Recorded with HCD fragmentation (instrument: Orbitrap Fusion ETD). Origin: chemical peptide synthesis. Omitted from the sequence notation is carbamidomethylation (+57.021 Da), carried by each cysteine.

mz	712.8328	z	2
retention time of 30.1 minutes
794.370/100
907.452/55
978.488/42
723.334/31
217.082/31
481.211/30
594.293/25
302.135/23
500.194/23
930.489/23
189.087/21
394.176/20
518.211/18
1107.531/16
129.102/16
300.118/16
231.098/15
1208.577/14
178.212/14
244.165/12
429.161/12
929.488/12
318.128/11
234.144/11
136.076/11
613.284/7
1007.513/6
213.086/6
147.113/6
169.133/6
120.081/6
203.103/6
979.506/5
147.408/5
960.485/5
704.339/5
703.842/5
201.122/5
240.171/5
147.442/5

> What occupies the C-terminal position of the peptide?
Lysine (K)

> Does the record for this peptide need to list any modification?
The answer is no.

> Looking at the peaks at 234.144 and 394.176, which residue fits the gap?
The distance between the peaks is 160.032, which fits the residue mass of cysteine (C) with carbamidomethylation, 160.031.

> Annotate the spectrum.
y1-H2O: 129.102
y1: 147.113
a2: 189.087
int(LS): 201.122
int(ET-CO): 203.103
int(ET-H2O): 213.086
b2: 217.082
int(ET): 231.098
y2: 234.144
b3-H2O: 300.118
int(TEA): 302.135
b3: 318.128
y3: 394.176
b4-H2O: 429.161
y4: 481.211
b5-H2O: 500.194
b5: 518.211
y5: 594.293
b6-H2O: 613.284
y6: 723.334
y7: 794.370
y8: 907.452
y9-H2O: 960.485
y9: 978.488
y9+i: 979.506
y10: 1107.531
y11: 1208.577

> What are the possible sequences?
SETEAIAELSCSK
Conf.: secure, 99%

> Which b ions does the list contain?
b2, b3 and b5.

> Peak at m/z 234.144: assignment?
The peak at m/z 234.144 is the ion y2, which here means the last 2 residues (SK), charge 1+.

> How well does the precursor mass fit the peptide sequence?
The mass error is +0.7 ppm, as the calculated m/z is 712.8323.

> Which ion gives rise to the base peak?
m/z 794.370, ion y7, the last 7 residues (AELSCSK), charge 1+.